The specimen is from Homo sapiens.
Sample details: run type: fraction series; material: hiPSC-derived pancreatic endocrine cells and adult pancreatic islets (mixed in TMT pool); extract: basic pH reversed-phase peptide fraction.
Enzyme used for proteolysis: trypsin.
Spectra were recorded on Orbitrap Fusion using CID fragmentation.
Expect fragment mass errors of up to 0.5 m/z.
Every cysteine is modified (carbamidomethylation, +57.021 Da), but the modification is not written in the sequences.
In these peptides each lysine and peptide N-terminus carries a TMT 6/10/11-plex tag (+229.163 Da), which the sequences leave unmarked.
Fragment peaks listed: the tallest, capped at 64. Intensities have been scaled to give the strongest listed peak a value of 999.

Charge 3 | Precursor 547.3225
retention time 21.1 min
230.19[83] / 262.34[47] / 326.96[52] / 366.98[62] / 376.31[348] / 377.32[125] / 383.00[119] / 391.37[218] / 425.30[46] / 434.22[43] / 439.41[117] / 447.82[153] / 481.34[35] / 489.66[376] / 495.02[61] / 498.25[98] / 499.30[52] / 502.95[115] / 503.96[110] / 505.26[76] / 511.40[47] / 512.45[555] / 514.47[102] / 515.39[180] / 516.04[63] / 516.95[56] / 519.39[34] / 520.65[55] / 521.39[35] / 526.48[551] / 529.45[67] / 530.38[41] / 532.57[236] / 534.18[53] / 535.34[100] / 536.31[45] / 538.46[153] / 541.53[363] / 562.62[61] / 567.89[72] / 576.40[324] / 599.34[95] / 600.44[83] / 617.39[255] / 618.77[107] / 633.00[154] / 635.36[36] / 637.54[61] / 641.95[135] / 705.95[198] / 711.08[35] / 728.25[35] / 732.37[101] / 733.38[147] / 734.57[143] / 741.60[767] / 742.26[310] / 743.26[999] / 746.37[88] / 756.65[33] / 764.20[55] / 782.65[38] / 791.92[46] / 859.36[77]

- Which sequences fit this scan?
  HREELEQLK (secure)

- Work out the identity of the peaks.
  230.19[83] none / 262.34[47] none / 326.96[52] none / 366.98[62] none / 376.31[348] y1 / 377.32[125] y1 iso1 / 383.00[119] none / 391.37[218] b4(2+) / 425.30[46] none / 434.22[43] none / 439.41[117] none / 447.82[153] b5(2+) / 481.34[35] none / 489.66[376] y2 / 495.02[61] y6(2+) / 498.25[98] none / 499.30[52] none / 502.95[115] none / 503.96[110] none / 505.26[76] none / 511.40[47] none / 512.45[555] b6(2+) / 514.47[102] none / 515.39[180] none / 516.04[63] none / 516.95[56] none / 519.39[34] none / 520.65[55] none / 521.39[35] none / 526.48[551] none / 529.45[67] none / 530.38[41] none / 532.57[236] none / 534.18[53] none / 535.34[100] none / 536.31[45] none / 538.46[153] none / 541.53[363] precursor-18(3+) / 562.62[61] none / 567.89[72] none / 576.40[324] b7(2+) / 599.34[95] y3-18 / 600.44[83] none / 617.39[255] y3 / 618.77[107] none / 633.00[154] b8(2+) / 635.36[36] b3-17 / 637.54[61] y8(2+) / 641.95[135] none / 705.95[198] none / 711.08[35] none / 728.25[35] none / 732.37[101] none / 733.38[147] none / 734.57[143] none / 741.60[767] none / 742.26[310] none / 743.26[999] none / 746.37[88] y4 / 756.65[33] none / 764.20[55] none / 782.65[38] none / 791.92[46] none / 859.36[77] none